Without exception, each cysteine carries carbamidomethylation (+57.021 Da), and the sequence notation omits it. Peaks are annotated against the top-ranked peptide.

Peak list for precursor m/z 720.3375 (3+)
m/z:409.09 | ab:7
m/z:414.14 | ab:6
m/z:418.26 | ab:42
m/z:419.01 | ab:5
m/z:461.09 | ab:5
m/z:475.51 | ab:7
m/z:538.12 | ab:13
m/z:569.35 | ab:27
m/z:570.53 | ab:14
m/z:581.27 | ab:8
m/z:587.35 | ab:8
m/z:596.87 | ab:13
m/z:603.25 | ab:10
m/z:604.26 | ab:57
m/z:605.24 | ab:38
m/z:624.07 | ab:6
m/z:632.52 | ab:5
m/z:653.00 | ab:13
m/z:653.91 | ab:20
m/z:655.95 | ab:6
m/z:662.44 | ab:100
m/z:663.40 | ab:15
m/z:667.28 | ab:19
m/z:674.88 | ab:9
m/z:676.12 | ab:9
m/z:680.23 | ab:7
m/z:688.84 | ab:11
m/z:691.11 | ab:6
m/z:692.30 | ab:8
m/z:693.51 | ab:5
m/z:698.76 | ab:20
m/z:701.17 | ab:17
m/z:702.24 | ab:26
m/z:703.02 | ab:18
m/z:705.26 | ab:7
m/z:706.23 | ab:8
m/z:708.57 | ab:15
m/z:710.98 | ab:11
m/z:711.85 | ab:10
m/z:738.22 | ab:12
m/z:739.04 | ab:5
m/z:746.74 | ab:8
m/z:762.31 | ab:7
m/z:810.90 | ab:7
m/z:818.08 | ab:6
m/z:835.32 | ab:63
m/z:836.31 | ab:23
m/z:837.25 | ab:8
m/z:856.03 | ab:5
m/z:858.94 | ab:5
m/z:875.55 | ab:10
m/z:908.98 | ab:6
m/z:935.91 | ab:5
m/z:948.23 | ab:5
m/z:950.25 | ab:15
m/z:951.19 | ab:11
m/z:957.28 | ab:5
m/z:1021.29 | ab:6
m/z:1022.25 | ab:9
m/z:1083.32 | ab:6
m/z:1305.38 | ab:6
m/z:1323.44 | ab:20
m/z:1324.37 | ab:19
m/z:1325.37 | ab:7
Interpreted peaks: b12²⁺ 662.44 | y7 835.32 | y7²⁺ 418.26 | b10²⁺ 569.35 | b13-NH3²⁺ or b13-H2O²⁺ 702.24 | y7 isotope 836.31 | b12 1323.44 | y5 667.28 | b12 isotope 1324.37 | y8 950.25 | y4 538.12 | y6 738.22 | b13²⁺ 710.98 | y8 isotope 951.19 | b16²⁺ 875.55 | b6 692.30 | b14²⁺ 746.74 | b15²⁺ 810.90 | y3 409.09 | y8²⁺ 475.51 | a4 414.14 | y9 1021.29 | y6 isotope 739.04 | b8²⁺ 461.09 | y15²⁺ 858.94
Call: VDQVLHTQTDADPAEEYAR isolated at M+1
Confidence: 0.90
Elemental formula: C91H140N26O35 | Calculated monoisotopic mass: 2156.9974 Da | Cleavages seen: 10 of 18 | Order taken from the database: V1-V4, L5-H6, T7-Q8, T9-D10, Y17-R19

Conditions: The peptides result from digestion with trypsin. Peptide fragmentation: CID. MS2 resolution: low (0.5 m/z tolerance).